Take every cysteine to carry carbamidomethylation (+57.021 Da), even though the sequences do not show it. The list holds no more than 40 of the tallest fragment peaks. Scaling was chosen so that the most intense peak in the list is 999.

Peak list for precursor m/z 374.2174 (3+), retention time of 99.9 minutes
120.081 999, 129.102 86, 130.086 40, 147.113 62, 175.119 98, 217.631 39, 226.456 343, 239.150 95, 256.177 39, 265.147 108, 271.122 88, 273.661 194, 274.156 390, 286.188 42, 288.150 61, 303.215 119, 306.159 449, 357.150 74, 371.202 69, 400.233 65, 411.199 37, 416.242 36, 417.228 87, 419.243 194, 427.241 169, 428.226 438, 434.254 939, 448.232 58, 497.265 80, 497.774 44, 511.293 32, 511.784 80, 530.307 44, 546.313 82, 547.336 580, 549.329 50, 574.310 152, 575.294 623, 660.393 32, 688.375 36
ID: VRNGFLMRK (99%)
Modified residues: none
Molecular formula: C49H85N17O11S
Calculated monoisotopic mass: 1119.6335 Da
Mass error: -2.8 ppm
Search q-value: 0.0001
Protein: Collagen alpha-3(VI) chain (COL6A3, P12111)
Protein positions: 2502-2510
Organism: Homo sapiens
Marked peaks: {"120.08": "b2-NH3++", "129.10": "y1-H2O", "130.09": "y1-NH3", "147.11": "y1", "217.63": "y3++", "239.15": "b2-NH3", "256.18": "b2", "286.19": "y2-NH3", "288.15": "int MR", "303.22": "y2", "416.24": "y3-H2O", "417.23": "y3-NH3", "427.24": "b4", "434.25": "y3", "511.29": "y8++", "530.31": "y4-NH3", "546.31": "a5", "547.34": "y4", "574.31": "b5"}

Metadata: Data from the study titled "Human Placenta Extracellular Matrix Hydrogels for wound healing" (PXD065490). Species sampled: Homo sapiens. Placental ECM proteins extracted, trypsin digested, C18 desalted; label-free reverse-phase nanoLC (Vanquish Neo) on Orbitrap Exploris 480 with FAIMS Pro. Recorded for this sample: material: decellularized placental extracellular matrix. Protease used: trypsin. Instrument of acquisition: Orbitrap Exploris 480.